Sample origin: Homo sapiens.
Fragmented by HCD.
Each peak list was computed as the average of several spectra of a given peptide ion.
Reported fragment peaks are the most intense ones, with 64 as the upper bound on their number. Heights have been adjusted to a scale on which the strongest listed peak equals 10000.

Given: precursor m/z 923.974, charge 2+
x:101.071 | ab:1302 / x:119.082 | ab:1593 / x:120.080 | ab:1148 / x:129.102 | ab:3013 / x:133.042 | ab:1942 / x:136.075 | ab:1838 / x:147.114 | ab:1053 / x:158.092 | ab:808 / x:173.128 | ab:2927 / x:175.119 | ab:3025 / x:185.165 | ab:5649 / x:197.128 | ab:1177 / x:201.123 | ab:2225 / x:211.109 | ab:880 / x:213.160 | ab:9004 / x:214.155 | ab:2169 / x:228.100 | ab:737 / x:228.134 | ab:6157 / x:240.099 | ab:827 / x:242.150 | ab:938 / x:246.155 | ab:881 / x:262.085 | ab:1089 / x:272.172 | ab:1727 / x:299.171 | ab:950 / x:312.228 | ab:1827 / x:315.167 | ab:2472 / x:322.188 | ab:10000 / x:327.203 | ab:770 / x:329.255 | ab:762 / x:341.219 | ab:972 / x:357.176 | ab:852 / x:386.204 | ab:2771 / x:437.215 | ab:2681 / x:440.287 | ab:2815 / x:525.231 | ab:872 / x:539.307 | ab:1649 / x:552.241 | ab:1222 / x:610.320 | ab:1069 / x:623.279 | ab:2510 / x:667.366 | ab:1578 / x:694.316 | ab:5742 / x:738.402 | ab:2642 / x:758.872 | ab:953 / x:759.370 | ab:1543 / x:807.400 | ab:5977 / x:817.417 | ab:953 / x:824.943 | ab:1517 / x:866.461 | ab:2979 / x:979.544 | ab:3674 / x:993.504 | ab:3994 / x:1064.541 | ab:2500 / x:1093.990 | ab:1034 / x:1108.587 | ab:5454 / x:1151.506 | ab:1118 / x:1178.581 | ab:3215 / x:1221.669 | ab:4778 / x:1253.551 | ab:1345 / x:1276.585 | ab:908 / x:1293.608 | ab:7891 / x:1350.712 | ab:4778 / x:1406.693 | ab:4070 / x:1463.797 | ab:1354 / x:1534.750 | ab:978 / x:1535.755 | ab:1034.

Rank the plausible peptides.
VVLQNDNARLTADDFR (secure)

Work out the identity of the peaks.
{"175.12": "y1", "322.19": "y2", "437.22": "y3", "552.24": "y4", "623.28": "y5", "993.50": "y8", "1064.54": "y9", "1178.58": "y10", "1293.61": "y11", "312.23": "b3", "440.29": "b4", "158.09": "y1-NH3", "1276.59": "y11-NH3", "341.22": "internal-VLQ", "101.07": "Q immonium", "120.08": "F immonium"}

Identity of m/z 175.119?
m/z 175.119 is assigned as y1, that is, the last residue (R), charge 1+.

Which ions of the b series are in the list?
b3 and b4.

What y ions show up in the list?
y1, y2, y3, y4, y5, y8, y9, y10 and y11.